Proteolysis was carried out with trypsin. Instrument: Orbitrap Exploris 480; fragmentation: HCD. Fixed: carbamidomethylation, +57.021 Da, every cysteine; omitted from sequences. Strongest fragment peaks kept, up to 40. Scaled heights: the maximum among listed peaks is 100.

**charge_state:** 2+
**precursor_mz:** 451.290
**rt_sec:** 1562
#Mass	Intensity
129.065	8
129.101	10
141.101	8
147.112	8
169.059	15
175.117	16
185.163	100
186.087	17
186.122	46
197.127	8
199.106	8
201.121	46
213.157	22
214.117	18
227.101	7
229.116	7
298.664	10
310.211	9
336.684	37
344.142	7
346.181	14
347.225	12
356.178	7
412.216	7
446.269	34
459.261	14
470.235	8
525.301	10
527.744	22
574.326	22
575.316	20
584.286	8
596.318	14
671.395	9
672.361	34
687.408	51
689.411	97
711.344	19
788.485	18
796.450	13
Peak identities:
  147.112 y1
  347.225 y3
  689.411 y7
  788.485 y8
  213.157 b2
  129.101 y1-H2O
  671.395 y7-H2O
  185.163 a2
Putative peptide: LVGTAITVK
P(correct): 98%
Modified residues: none | Formula: C41H76N10O12 | Cleavages seen: 4 of 8 | Precursor neutral mass: 900.565 Da | Order not fixed by the main ion series: G3-I6, T7-V8